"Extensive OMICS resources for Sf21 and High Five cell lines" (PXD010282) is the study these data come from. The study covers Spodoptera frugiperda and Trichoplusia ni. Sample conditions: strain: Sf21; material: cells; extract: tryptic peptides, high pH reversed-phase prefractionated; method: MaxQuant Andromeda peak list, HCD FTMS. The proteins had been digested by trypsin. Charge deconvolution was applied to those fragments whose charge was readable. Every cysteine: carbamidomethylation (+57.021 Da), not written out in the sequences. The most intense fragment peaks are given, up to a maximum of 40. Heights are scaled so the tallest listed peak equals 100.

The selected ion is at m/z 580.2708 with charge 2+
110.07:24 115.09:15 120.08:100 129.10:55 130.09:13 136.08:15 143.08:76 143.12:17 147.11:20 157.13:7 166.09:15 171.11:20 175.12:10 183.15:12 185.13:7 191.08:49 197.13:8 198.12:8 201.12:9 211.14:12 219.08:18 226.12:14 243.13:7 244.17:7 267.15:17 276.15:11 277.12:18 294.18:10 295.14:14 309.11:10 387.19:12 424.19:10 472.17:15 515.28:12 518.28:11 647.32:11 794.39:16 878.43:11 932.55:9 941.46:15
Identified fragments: y1 +K = 147.11, y2 +E = 276.15, y4 +LE = 518.28, y5 +E = 647.32, y6 +F = 794.39, y7 +F = 941.46, b2 +SM = 219.08, y1-H2O = 129.10, y1-NH3 = 130.09, y3-H2O = 387.19, a2 = 191.08, int(FFE) = 424.19, Imm-F = 120.08
Top hit: SMFFELEEK (confidence 99%)
Elemental formula: C53H78N10O17S; Monoisotopic mass: 1158.5267 Da; Matched intensity: 46%; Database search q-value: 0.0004; Peptide ends: one end was not made by the enzyme